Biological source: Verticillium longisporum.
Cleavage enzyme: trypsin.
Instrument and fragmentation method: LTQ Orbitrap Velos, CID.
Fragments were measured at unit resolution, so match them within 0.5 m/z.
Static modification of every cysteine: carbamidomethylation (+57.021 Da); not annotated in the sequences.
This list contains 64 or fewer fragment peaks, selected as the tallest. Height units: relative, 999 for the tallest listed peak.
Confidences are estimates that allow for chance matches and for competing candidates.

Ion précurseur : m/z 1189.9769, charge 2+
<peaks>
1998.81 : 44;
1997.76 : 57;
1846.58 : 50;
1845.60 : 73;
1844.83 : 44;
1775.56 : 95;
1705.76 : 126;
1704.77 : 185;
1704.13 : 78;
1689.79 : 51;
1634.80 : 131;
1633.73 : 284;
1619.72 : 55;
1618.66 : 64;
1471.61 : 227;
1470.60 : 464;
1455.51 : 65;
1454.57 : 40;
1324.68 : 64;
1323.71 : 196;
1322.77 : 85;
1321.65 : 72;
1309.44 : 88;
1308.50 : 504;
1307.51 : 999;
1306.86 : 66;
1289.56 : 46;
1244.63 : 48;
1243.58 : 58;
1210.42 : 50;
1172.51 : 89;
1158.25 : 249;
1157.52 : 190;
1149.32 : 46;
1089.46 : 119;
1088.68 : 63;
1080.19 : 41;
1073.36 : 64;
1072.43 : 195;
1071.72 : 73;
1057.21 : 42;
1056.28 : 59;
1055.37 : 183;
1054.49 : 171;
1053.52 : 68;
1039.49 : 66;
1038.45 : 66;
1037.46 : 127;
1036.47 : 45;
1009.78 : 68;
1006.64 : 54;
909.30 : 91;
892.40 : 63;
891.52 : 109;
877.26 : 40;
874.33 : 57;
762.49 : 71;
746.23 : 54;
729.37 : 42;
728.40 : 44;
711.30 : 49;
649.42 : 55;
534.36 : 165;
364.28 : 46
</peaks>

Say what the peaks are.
[(364.28, "y3 +GCK"), (534.36, "y5 +GI"), (649.42, "y6 +D"), (762.49, "y7 +L"), (877.26, "y8 +D"), (1006.64, "y9 +E"), (1210.42, "y11 +GM[Oxidation]"), (1307.51, "y12 +P"), (1470.60, "y13 +M[Dioxidation]"), (1633.73, "y14 +Y"), (1704.77, "y15 +A"), (1775.56, "y16 +A"), (746.23, "b8"), (909.30, "b9 +Y"), (1072.43, "b10 +M[Dioxidation]"), (1845.60, "b17"), (1289.56, "y12-H2O"), (728.40, "b8-H2O"), (891.52, "b9-H2O"), (1054.49, "b10-H2O"), (1055.37, "b10-NH3"), (1997.76, "b19-H2O"), (1056.28, "b10-NH3 iso1"), (1073.36, "b10 iso1"), (1308.50, "y12 iso1"), (1471.61, "y13 iso1"), (1634.80, "y14 iso1"), (1705.76, "y15 iso1"), (1846.58, "b17 iso1")]

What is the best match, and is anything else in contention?
1. SDGTNEAAYM[Dioxidation]PGM[Oxidation]EDLDGIGCK, probability 85%
2. SDGTNEAAYM[Dioxidation]P[Oxidation]GMEDLDGIGCK, probability 5%

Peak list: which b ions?
b8, b9, b10 and b17.

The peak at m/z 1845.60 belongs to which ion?
The ion b17 gives the peak at m/z 1845.60; it corresponds to the first 17 residues (SDGTNEAAYMPGMEDLD), charge 1+.